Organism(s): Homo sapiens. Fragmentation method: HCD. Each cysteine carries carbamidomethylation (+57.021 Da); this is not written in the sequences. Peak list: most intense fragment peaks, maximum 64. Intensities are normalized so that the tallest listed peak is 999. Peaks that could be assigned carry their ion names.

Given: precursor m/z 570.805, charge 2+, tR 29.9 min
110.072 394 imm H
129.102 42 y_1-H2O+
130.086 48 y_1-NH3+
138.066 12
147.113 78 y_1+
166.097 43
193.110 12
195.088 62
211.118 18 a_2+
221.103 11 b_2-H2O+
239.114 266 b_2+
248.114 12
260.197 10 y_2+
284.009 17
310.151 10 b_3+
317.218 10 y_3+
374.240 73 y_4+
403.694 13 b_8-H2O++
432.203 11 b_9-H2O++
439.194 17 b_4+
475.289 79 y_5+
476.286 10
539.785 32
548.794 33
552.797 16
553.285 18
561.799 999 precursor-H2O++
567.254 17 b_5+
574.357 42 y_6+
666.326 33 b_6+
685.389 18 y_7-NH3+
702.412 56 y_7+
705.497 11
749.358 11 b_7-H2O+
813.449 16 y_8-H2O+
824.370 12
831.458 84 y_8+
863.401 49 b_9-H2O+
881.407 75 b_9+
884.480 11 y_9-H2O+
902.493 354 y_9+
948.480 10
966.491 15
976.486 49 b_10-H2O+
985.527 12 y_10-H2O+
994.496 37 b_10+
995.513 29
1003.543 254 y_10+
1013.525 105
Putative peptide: HTAEQVTGGIK, secure
Modified residues: none | Formula: C48H81N15O17 | Calculated monoisotopic mass: 1139.5935 Da | Backbone bonds with an ion: 10 of 10 | Protein match: Platelet-activating factor acetylhydrolase IB subunit alpha1 (PAFAH1B3, Q15102) | Residues: 108-118 | Taxon: Homo sapiens | Observed mass: 1139.595 Da